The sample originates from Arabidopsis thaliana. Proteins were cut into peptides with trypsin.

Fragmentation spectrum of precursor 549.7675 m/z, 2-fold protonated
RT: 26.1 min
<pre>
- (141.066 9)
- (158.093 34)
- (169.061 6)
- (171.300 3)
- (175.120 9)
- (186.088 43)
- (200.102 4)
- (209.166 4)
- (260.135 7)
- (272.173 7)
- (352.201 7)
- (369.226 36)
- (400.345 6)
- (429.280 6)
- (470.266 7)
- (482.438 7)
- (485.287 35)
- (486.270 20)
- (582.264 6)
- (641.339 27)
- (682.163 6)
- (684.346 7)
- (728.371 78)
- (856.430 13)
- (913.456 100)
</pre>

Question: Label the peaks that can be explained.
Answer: 158.093 (a2) | 169.061 (b2-NH3) | 175.120 (y1) | 186.088 (b2) | 272.173 (y2) | 352.201 (y3-NH3) | 369.226 (y3) | 641.339 (y6) | 728.371 (y7) | 856.430 (y8) | 913.456 (y9)

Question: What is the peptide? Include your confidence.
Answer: NAGQSGNTPPR
Confidence: 99%

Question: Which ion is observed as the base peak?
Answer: The ion at m/z 913.456 is y9, corresponding to the last 9 residues (GQSGNTPPR), charge 1+.